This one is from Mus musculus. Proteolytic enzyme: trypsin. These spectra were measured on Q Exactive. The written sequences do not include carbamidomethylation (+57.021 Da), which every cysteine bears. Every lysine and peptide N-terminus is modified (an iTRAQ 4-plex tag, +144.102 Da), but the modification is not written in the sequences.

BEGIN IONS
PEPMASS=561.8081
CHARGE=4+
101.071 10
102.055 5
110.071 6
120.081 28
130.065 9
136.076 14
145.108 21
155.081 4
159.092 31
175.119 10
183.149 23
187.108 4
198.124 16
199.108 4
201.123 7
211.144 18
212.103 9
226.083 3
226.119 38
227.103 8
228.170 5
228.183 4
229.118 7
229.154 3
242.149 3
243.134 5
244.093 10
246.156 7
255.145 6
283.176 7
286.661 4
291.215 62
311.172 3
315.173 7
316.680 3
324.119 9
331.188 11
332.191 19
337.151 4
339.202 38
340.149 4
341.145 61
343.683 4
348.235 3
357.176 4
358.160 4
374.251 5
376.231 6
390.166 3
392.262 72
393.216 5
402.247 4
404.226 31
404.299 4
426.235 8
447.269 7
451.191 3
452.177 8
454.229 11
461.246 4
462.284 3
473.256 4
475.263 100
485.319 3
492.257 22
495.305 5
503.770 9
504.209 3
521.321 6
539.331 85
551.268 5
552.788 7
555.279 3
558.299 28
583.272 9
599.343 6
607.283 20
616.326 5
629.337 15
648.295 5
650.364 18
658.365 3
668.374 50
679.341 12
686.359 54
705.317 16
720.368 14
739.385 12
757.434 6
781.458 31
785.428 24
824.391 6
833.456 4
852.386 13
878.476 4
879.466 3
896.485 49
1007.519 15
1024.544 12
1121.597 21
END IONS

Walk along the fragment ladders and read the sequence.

Precursor m/z = 561.8081, charge = 4+, neutral mass = 2243.203 Da.

The y series is read from the C-terminus and starts from water plus a proton (19.018):
y1 291.215: +272.197 = K(+144.10)
y2 392.262: +101.047 = T
y3 539.331: +147.069 = F
y4 668.374: +129.043 = E
y5 781.458: +113.084 = L/I
y6 896.485: +115.027 = D
y7 1024.544: +128.059 = Q
y8 1121.597: +97.053 = P
From the last y ion to the whole peptide (MH+): 1122.61 = an unread stretch

Reading the b ions from the N-terminus, with a proton (1.007) as the start:
b1 246.156: +245.149 = T with the terminal +144.10
b3 404.226: +158.070 = possibly A + S, or G + T
b4 475.263: +71.037 = A
b6 629.337: +154.074 = possibly G + P
b7 686.359: +57.022 = G
b8 785.428: +99.069 = V

b 785.428 plus y 1121.597 differs from the neutral mass plus two protons by 338.19 = an unread stretch

Sequence with mass gaps: T<158.070>A<154.074>GV<338.19>PQDLEFTK. Read L as L or I.

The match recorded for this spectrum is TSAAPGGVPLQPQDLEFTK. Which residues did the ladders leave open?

Gap 158.070 -> SA (158.069)
Gap 154.074 -> PG (154.074)
Gap 338.19 -> PLQ (338.195)
The whole peptide comes to 2243.204 Da, against 2243.203 measured.

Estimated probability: 99%
What each peak is:
y_1 291.215
y_2 392.262
y_3 539.331
y_4 668.374
y_5 781.458
y_6 896.485
y_7 1024.544
y_8 1121.597
b_1 246.156
b_3 404.226
b_4 475.263
b_6 629.337
b_7 686.359
b_8 785.428
y_2-H2O 374.251
y_3-H2O 521.321
y_4-H2O 650.364
y_6-H2O 878.476
y_6-NH3 879.466
y_7-NH3 1007.519
y_7-H2O++ 503.770
y_8-NH3++ 552.788
y_9-H2O++ 616.326
a_3 376.231
a_4 447.269
a_7 658.365
a_8 757.434
int(PG) 155.081
int(PL-CO) 183.149
int(QP-CO) 198.124
int(DL-CO) 201.123
int(PL) 211.144
int(PGG) 212.103
int(QP) 226.119
int(DL) 229.118
int(LQ) 242.149
int(LE) 243.134
int(QD) 244.093
int(PGGV) 311.172
int(PLQ) 339.202
int(DLE-H2O) 340.149
int(PQD) 341.145
int(QDL) 357.176
int(DLE) 358.160
int(PQDL) 454.229
int(PQDLE) 583.272
int(PLQPQD) 679.341
imm(Q) 101.071
imm(E) 102.055
imm(F) 120.081
whole tag 145.108